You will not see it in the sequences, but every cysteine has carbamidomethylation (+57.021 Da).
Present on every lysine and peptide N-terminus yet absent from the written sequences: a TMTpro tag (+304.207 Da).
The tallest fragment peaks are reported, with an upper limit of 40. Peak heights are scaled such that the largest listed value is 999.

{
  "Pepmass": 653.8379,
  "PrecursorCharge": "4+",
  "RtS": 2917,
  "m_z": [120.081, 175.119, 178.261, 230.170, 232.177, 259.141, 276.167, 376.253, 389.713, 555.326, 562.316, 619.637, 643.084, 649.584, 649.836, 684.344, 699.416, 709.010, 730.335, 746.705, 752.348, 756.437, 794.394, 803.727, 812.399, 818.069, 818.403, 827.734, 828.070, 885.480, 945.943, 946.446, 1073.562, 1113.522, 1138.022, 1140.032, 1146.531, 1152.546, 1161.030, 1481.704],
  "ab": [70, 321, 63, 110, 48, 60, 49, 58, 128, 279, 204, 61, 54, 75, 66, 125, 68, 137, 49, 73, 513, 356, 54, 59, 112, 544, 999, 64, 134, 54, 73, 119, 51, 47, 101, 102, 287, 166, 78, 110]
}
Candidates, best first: {"AADKDTCFSTEGPNLVTR and a sodium ion in place of a proton (+21.982 Da), position not fixed by the fragments": "high"}
From protein: Albumin (Alb, P07724) | Residues: 585-602 | Organism: Mus musculus | Neutral mass: 2611.322 Da
Peak labels: y7+ at 756.437; y1+ at 175.119; b3+ at 562.316; y15+++ at 684.344; y13+ at 1481.704; prec-NH3++++ at 649.584; Imm-F at 120.081; y6+ at 699.416; prec-NH3++++ isotope at 649.836; y2-NH3+ at 259.141; b1+ at 376.253; y8+ at 885.480; y10+ at 1073.562; y2+ at 276.167

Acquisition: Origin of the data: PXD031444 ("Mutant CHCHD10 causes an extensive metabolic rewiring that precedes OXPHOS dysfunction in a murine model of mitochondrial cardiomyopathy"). Organism: Mus musculus. Sample details: material: heart. Protein digestion was performed with trypsin. Instrument: Orbitrap Fusion Lumos (fragmentation by HCD).